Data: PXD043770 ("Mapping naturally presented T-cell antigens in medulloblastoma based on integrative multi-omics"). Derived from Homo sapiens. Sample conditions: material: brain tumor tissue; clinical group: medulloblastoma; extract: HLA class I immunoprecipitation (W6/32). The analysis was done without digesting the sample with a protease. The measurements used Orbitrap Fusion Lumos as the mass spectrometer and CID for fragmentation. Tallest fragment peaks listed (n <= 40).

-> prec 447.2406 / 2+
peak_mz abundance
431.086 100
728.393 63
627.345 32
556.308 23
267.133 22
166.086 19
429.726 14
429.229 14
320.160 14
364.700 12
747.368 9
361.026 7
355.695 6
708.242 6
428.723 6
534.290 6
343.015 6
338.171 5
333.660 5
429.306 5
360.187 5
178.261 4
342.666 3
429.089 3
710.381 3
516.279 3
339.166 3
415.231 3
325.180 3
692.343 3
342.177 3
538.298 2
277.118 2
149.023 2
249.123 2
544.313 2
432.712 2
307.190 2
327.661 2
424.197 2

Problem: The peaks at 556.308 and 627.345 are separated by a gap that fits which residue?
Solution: Gap 71.037: alanine (A), residue mass 71.037.

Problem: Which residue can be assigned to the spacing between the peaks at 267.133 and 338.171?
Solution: The difference is 71.038, which corresponds to alanine (A), residue mass 71.037.

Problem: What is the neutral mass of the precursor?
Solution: 892.467 Da, the result of (m/z minus 1.00728) times 2.

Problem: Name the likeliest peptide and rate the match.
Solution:
  KSGSPVATF (99%)

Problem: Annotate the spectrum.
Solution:
ion	m/z
b8	728.393
b7	627.345
b6	556.308
y2	267.133
y1	166.086
y3-18	320.160
b8^2	364.700
y8-18	747.368
b8-18^2	355.695
y5	534.290
y3	338.171
b4	360.187
b8-18	710.381
y5-18	516.279
b4-18	342.177
b6-18	538.298
y2-18	249.123